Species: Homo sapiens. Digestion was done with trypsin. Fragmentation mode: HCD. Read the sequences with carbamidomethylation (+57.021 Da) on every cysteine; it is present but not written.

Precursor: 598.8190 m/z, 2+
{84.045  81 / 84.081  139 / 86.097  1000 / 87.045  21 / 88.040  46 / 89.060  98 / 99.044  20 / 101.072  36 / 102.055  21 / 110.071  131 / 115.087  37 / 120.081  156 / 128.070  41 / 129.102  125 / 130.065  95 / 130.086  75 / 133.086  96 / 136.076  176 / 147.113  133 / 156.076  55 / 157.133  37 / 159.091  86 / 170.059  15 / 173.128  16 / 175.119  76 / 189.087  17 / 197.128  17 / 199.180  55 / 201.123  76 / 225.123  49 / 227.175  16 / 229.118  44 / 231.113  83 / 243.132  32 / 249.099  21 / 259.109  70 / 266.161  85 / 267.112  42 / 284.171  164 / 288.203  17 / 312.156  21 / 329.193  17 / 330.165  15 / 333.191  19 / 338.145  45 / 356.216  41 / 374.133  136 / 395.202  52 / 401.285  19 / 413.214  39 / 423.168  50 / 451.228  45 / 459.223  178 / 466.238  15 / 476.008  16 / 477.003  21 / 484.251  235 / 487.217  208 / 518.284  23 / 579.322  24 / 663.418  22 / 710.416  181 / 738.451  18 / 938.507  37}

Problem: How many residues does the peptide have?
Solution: 10 residues in total.

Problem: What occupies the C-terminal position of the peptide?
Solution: Lysine (K).

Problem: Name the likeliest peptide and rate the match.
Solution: (pyro)-QFDLLLAEHK - 0.99

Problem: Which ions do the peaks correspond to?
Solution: 147.113 is y1, 284.171 is y2, 413.214 is y3, 484.251 is y4, 710.416 is y6, 259.109 is b2, 374.133 is b3, 487.217 is b4, 129.102 is y1-18, 130.086 is y1-17, 266.161 is y2-18, 395.202 is y3-18, 466.238 is y4-18, 579.322 is y5-18, 84.045 is a1, 231.113 is a2, 459.223 is a4, 199.180 is int. LL-28, 201.123 is int. DL-28, 227.175 is int. LL, 229.118 is int. DL, 338.145 is int. AEH, 451.228 is int. LAEH, 84.081 is Imm-K-17, 86.097 is Imm-L/I, 88.040 is Imm-D, 101.072 is Imm-Q, 102.055 is Imm-E, 110.071 is Imm-H, 120.081 is Imm-F

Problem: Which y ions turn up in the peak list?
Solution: y1, y2, y3, y4 and y6.

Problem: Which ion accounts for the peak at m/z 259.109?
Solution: Ion: b2. m/z: 259.109. Corresponds to the first 2 residues (QF), charge 1+.

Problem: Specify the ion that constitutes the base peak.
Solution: m/z 86.097: Imm-L/I, the immonium ion of leucine or isoleucine.

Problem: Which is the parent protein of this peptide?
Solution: Ataxin-7-like protein 1 (ATXN7L1, Q9ULK2), residues 331 to 340.